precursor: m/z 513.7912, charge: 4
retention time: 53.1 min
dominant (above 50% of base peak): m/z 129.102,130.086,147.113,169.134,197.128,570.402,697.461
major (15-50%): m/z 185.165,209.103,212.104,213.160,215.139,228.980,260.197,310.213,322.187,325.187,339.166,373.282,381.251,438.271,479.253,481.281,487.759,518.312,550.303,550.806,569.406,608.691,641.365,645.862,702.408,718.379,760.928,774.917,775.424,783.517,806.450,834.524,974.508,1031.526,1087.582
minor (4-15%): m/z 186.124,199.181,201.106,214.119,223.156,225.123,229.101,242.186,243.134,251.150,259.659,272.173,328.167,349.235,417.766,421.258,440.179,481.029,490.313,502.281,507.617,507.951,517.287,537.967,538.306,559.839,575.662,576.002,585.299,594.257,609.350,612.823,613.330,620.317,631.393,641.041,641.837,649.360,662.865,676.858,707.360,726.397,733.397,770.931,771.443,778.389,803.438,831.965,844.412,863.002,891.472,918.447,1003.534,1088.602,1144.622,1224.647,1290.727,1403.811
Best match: MPVIAHIGDGNLHPNILLK
Posterior probability: 0.99
Alternatives: -
Chemical formula: C93H154N26O24S | Monoisotopic mass: 2051.1350 Da | Share of listed intensity explained: 44% | Bonds covered: 13 of 18 | Precursor neutral mass: 2051.136 Da
Annotation:
m/z 147.113: y1
m/z 260.197: y2
m/z 373.282: y3
m/z 697.461: y6
m/z 349.235: y6(2+)
m/z 834.524: y7
m/z 417.766: y7(2+)
m/z 559.839: y10(2+)
m/z 1290.727: y12
m/z 645.862: y12(2+)
m/z 1403.811: y13
m/z 702.408: y13(2+)
m/z 770.931: y14(2+)
m/z 806.450: y15(2+)
m/z 537.967: y15(3+)
m/z 863.002: y16(2+)
m/z 575.662: y16(3+)
m/z 608.691: y17(3+)
m/z 641.041: y18(3+)
m/z 481.029: y18(4+)
m/z 229.101: b2
m/z 328.167: b3
m/z 649.360: b6
m/z 129.102: y1-18
m/z 130.086: y1-17
m/z 242.186: y2-18
m/z 201.106: a2
m/z 310.213: internal PVI
m/z 322.187: internal IAH
m/z 325.187: internal PNI
m/z 381.251: internal PVIA
m/z 421.258: internal VIAH
m/z 438.271: internal PNIL
m/z 518.312: internal PVIAH
m/z 631.393: internal PVIAHI
m/z 481.281: y18(4+) M+1
m/z 538.306: y15(3+) M+1
m/z 576.002: y16(3+) M+1

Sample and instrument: Digestion: trypsin. Fragmentation was carried out by HCD, with Orbitrap Exploris 480 as the instrument.